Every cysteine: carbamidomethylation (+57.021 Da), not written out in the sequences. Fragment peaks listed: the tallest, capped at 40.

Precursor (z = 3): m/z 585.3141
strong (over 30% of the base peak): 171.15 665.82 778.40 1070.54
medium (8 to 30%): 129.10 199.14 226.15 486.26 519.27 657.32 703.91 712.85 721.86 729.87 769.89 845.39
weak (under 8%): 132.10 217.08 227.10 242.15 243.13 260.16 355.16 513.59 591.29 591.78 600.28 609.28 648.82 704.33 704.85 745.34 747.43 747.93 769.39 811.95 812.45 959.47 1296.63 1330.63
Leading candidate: VVPKPRSECSKPEQL (0.90)
Modified residues: only the fixed ones | Formula: C75H128N22O24S | Intensity explained: 69% | Bond coverage: 6 of 14 | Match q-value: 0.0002
Fragment assignments: 132.10 is y1+; 171.15 is a2+; 199.14 is b2+; 217.08 is internal SE; 226.15 is internal PK; 227.10 is internal PE; 242.15 is y2-H2O+; 243.13 is y2-NH3+; 260.16 is y2+; 355.16 is internal PEQ; 486.26 is y4+; 519.27 is y13+++; 657.32 is y11-NH3++; 665.82 is y11++; 729.87 is y12++; 769.39 is y13-H2O++; 769.89 is y13-NH3++; 778.40 is y13++; 1330.63 is y11+

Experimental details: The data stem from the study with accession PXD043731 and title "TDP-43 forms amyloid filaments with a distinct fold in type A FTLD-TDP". Species: Homo sapiens. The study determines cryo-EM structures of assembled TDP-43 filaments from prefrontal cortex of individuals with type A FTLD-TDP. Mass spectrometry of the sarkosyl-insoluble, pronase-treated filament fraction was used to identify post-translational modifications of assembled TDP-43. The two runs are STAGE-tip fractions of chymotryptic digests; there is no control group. Sarkosyl-insoluble, pronase-treated TDP-43 filaments dissolved in HFIP, reduced, alkylated, chymotrypsin-digested, STAGE-tip fractionated; nanoLC C18 (HSS T3) on Orbitrap Eclipse, DDA HCD MS2. The enzyme used for digestion was chymotrypsin. Fragmentation by HCD; spectra measured on Orbitrap Eclipse.